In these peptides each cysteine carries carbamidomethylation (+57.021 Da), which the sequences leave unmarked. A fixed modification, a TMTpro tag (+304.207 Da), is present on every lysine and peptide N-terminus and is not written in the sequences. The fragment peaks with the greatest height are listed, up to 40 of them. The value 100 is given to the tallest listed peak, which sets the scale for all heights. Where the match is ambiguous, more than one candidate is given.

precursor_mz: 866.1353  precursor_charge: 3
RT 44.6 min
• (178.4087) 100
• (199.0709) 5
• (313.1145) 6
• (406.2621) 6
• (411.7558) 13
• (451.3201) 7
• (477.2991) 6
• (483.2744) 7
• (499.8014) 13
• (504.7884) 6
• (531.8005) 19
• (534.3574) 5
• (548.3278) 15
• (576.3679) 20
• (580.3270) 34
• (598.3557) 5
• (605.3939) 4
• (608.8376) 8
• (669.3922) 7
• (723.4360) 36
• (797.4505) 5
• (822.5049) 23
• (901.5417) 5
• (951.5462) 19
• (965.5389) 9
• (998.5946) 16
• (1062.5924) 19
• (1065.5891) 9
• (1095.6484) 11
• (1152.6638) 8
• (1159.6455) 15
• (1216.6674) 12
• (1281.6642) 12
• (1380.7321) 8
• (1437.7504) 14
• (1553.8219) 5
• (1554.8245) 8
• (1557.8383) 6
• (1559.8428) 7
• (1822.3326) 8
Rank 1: TAVFVEGGSEVGPPPAQAM(+15.99)K
Probability: 0.99
Molecular formula: C103[13C]14H188N24[15N]4O35S
Calculated mass: 2595.3864 Da
Mass error: -0.9 ppm
Matched intensity: 70%
Bonds covered: 16 of 19
Protein's organism: Homo sapiens
Order not fixed by the main ion series: S9-E10, P15-A16
Peak labels:
- 451.32: y1
- 598.36: y2
- 669.39: y3
- 797.45: y4
- 965.54: y6
- 483.27: y6^2
- 1062.59: y7
- 531.80: y7^2
- 1159.65: y8
- 580.33: y8^2
- 1216.67: y9
- 608.84: y9^2
- 406.26: b1
- 477.30: b2
- 576.37: b3
- 723.44: b4
- 822.50: b5
- 951.55: b6
- 1065.59: b8
- 1281.66: b10
- 1380.73: b11
- 1437.75: b12
- 534.36: y2-CH4SO
- 605.39: y3-CH4SO
- 901.54: y6-CH4SO
- 998.59: y7-CH4SO
- 499.80: y7-CH4SO^2
- 1095.65: y8-CH4SO
- 548.33: y8-CH4SO^2
- 1152.66: y9-CH4SO

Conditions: Taxonomy: Homo sapiens. Experimental condition: strain: HCT116; material: cell lysate; extract: soluble fraction after 48-58 °C heat gradient; multiplexed treatments: water control, O-acetyl-ADP-ribose, ADP-ribose, nicotinamide, NAD, AMP (1 mM each). Enzymatic digestion was performed using trypsin. Spectra were acquired by HCD fragmentation; the instrument was Orbitrap Fusion Lumos.